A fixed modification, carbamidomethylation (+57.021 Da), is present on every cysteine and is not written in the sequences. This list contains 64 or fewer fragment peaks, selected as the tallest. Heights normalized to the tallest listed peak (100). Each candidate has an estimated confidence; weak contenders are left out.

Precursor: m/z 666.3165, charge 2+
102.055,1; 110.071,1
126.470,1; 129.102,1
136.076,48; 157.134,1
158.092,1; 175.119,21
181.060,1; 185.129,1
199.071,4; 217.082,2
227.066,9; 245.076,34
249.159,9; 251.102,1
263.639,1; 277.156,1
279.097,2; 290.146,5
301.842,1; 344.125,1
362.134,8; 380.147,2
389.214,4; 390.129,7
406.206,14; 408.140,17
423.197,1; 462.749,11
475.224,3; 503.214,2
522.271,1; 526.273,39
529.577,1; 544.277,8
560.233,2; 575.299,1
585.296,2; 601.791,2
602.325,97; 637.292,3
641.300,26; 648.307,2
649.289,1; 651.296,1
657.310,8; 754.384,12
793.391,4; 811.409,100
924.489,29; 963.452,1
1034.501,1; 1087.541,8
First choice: EDYLGLDHVDR
Reliability: 99%
Modifications: none
Chemical formula: C57H86N16O21
Calculated mass: 1330.6153 Da
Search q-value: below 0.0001
Fragment annotation: 811.409 is y7 | 136.076 is imm. Y | 526.273 is y4 | 245.076 is b2 | 924.489 is y8 | 641.300 is y5 | 175.119 is y1 | 408.140 is b3 | 406.206 is y7^2 | 754.384 is y6 | 462.749 is y8^2 | 249.159 is int. YL-CO | 227.066 is b2-H2O | 657.310 is prec-H2O^2 | 544.277 is y9^2 | 390.129 is b3-H2O | 290.146 is y2 | 389.214 is y3 | 793.391 is y7-H2O | 217.082 is a2 | 503.214 is b4-H2O | 279.097 is int. DY | 380.147 is a3 | 601.791 is y10^2 | 560.233 is b5-H2O | 158.092 is y1-NH3 | 251.102 is int. DY-CO | 110.071 is imm. H | 277.156 is int. YL | 102.055 is a1 | 423.197 is int. GLDH

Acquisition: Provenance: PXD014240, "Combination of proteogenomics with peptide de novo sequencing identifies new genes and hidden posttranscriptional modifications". The sample derives from Sordaria macrospora. Sample details: strain: R19027 (wild type); genotype: wild type; genome: PRJNA391581; material: mycelium; time: 7 days; medium: BMM liquid medium; method: trypsin digestion, pH 8. The digesting enzyme was trypsin.